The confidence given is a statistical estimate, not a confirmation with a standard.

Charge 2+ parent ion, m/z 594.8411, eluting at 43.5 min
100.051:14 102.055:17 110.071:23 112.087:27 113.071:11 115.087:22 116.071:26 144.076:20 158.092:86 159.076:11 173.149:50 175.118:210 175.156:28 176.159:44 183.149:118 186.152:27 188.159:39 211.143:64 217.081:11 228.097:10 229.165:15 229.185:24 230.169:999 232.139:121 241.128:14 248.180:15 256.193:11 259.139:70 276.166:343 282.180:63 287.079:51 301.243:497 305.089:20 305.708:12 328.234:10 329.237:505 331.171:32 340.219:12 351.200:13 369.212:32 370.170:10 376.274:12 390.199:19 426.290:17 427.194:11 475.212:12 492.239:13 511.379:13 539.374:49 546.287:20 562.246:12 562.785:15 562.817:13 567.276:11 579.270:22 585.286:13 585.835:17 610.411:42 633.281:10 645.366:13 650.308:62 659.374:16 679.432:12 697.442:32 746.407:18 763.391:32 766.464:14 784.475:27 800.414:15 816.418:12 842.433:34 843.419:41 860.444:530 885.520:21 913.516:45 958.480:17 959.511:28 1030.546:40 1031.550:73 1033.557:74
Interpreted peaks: 175.118: y1 | 276.166: y2 | 492.239: y4 | 579.270: y5 | 650.308: y6 | 763.391: y7 | 860.444: y8 | 329.237: b1 | 426.290: b2 | 539.374: b3 | 610.411: b4 | 697.442: b5 | 784.475: b6 | 913.516: b7 | 158.092: y1-NH3 | 259.139: y2-NH3 | 475.212: y4-NH3 | 562.246: y5-NH3 | 633.281: y6-NH3 | 842.433: y8-H2O | 843.419: y8-NH3 | 679.432: b5-H2O | 766.464: b6-H2O | 301.243: a1 | 511.379: a3 | 885.520: a7 | 585.835: precursor-H2O^2+ | 159.076: internal AS | 183.149: internal PI-CO | 211.143: internal PI | 217.081: internal SE | 282.180: internal PIA | 369.212: internal PIAS | 585.286: internal PIASSE | 102.055: immonium E | 112.087: immonium R-NH3 | 230.169: intact tag
Peptide: [+229.1629]-VPIASSETR [99%]
Modifications: a TMT 6/10/11-plex tag on the N-terminus; Monoisotopic mass: 1187.6713 Da; Cleavages seen: 8 of 8; Taxon: Mus musculus; Precursor neutral mass: 1187.668 Da; Residues whose order the peaks leave open: none

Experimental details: The sample was obtained from Mus musculus. Affinity purification of biotin-tagged PI3K p110δ from primary mouse CD4+ T cells, compared with control purifications from BirA-only mice, identifies the p110δ interactome. Purifications from unstimulated and TCR-stimulated cells were compared, and the interactome of naïve CD4+ T cells was compared with that of IL-2-expanded T cell blasts. Three independent experiments were TMT10plex-labelled and pooled. Sample details: material: CD4+ T cell blasts; extract: streptavidin affinity purification; mixed: p110δ-AviTag vs control pull-down, unstimulated vs TCR-stimulated. Cleavage enzyme: trypsin. Setup: Q Exactive Plus, HCD.